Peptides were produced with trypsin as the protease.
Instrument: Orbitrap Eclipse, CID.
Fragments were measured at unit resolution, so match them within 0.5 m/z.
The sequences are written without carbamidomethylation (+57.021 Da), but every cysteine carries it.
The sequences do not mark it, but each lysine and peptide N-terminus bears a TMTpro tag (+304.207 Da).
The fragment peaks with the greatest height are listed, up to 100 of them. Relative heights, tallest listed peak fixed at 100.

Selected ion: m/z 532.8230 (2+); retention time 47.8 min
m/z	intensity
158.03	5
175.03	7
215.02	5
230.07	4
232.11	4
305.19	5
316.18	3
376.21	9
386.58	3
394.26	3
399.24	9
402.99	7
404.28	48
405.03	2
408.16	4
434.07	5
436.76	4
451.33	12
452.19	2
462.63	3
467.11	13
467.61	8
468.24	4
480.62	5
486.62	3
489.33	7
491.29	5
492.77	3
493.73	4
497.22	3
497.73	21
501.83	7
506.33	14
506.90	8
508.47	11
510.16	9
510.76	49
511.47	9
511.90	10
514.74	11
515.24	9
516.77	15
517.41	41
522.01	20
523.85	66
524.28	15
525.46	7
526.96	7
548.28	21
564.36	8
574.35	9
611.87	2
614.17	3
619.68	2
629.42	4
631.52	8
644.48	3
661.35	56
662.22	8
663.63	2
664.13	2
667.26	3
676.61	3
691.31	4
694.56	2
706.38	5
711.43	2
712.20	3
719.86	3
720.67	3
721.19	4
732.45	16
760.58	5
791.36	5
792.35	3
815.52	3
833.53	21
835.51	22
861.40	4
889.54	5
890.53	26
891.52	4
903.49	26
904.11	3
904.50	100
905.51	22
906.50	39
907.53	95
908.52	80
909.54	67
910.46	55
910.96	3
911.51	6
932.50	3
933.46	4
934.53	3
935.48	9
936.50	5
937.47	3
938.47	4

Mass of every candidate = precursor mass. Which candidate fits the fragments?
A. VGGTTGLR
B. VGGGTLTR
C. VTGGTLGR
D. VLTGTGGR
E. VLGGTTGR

Final answer: E, VLGGTTGR. The matched b and y ions number 6 for A, 5 for B, 8 for C, 8 for D and 13 for E.

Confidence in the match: 0.99
Interpreted peaks: 175.03: y1+, 232.11: y2+, 491.29: y5+, 548.28: y6+, 661.35: y7+, 404.28: b1+, 517.41: b2+, 574.35: b3+, 631.52: b4+, 732.45: b5+, 833.53: b6+, 890.53: b7+, 316.18: y3-NH3+, 815.52: b6-H2O+, 376.21: a1+, 489.33: a2+, 523.85: precursor-H2O++, 662.22: y7+ isotope, 891.52: b7+ isotope